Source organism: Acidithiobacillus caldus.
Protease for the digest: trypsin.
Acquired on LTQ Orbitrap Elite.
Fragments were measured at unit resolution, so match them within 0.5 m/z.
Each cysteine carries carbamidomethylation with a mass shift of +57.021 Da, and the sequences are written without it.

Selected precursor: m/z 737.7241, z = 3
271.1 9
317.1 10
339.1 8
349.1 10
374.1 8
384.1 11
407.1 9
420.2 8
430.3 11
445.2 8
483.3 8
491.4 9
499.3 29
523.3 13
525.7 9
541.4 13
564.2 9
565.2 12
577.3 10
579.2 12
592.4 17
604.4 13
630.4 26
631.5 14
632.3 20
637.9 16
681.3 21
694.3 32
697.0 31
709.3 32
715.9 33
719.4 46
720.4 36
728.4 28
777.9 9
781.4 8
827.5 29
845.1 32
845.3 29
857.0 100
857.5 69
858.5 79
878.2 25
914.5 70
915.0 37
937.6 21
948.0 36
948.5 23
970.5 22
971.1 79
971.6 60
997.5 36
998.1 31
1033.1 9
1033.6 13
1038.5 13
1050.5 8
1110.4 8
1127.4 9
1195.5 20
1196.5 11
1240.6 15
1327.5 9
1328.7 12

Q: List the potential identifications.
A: {"GNVLDPLDLMDGIDLEALVAK": "99%"}

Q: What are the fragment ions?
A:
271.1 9 b3
317.1 10 y3
339.1 8 unassigned
349.1 10 unassigned
374.1 8 unassigned
384.1 11 b4
407.1 9 unassigned
420.2 8 unassigned
430.3 11 y4
445.2 8 unassigned
483.3 8 y5-H2O
491.4 9 unassigned
499.3 29 b5
523.3 13 unassigned
525.7 9 unassigned
541.4 13 unassigned
564.2 9 unassigned
565.2 12 unassigned
577.3 10 unassigned
579.2 12 b6-NH3
592.4 17 b11 2+
604.4 13 unassigned
630.4 26 y6
631.5 14 y6 iso1
632.3 20 unassigned
637.9 16 y12 2+
681.3 21 unassigned
694.3 32 y13 2+
697.0 31 unassigned
709.3 32 b7
715.9 33 unassigned
719.4 46 unassigned
720.4 36 unassigned
728.4 28 unassigned
777.9 9 unassigned
781.4 8 unassigned
827.5 29 unassigned
845.1 32 unassigned
845.3 29 unassigned
857.0 100 y16 2+
857.5 69 unassigned
858.5 79 y8
878.2 25 unassigned
914.5 70 y17 2+
915.0 37 unassigned
937.6 21 b9
948.0 36 b18 2+
948.5 23 unassigned
970.5 22 unassigned
971.1 79 y18 2+
971.6 60 y9
997.5 36 b19 2+
998.1 31 unassigned
1033.1 9 b20 2+
1033.6 13 unassigned
1038.5 13 unassigned
1050.5 8 b10-H2O
1110.4 8 unassigned
1127.4 9 unassigned
1195.5 20 unassigned
1196.5 11 unassigned
1240.6 15 b12
1327.5 9 unassigned
1328.7 12 unassigned

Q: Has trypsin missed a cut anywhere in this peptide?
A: None were missed.

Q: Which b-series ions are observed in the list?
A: b3, b4, b5, b7, b9, b11, b12, b18, b19 and b20.

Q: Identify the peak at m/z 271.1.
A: At m/z 271.1: b3, corresponding to the first 3 residues (GNV), charge 1+.

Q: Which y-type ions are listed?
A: y3, y4, y6, y8, y9, y12, y13, y16, y17 and y18.